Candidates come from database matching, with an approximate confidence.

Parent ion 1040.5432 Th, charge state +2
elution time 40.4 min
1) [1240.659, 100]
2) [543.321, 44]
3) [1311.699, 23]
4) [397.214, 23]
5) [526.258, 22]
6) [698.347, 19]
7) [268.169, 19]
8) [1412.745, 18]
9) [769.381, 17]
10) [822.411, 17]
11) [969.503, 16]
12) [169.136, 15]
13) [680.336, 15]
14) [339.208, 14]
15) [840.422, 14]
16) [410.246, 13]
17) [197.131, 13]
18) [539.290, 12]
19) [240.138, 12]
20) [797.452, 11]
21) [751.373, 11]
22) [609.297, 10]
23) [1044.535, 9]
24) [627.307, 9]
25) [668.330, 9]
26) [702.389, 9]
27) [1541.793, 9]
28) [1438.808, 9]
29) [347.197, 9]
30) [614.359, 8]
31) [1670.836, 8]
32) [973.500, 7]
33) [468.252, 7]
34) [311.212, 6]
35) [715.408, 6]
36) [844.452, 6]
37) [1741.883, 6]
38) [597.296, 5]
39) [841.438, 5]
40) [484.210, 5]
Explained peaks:
y3 +AEK: 347.197
y5 +PV: 543.321
y6 +A: 614.359
y7 +T: 715.408
y8 +E: 844.452
y9 +E: 973.500
y10 +A: 1044.535
y12 +PV: 1240.659
y13 +A: 1311.699
y14 +T: 1412.745
y15 +E: 1541.793
y16 +E: 1670.836
y17 +A: 1741.883
y19(2+) +PV: 969.503
b3 +AAP: 240.138
b4 +V: 339.208
b5 +A: 410.246
b6 +E: 539.290
b7 +E: 668.330
b8 +T: 769.381
b9 +A: 840.422
b8-H2O: 751.373
b9-H2O: 822.411
a4: 311.212
internal PV-CO: 169.136
internal PV: 197.131
internal APV: 268.169
internal PVAE: 397.214
internal PVAEE: 526.258
internal PVAEET: 627.307
Possible identities:
- AAPVAEETAPVAEETAPVAEK: 99%
Chemical formula: C90H146N22O34 | Calculated mass: 2079.0372 Da | Precursor mass error: +16.7 ppm | Intensity explained: 84% | Bonds covered: 15 of 20 | Source protein: Endopeptidase p60 (CNY62_03815, A0A1D2L2U8) | Position in protein: 171-191 | Order not shown by the fragments: P10-V11, P17-V18, A19-K21

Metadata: Experimental condition: material: bacterial cells; medium: meat simulation medium; time: exponential growth phase. Peptides were generated by digestion with trypsin. Instrument: Q Exactive HF-X, HCD.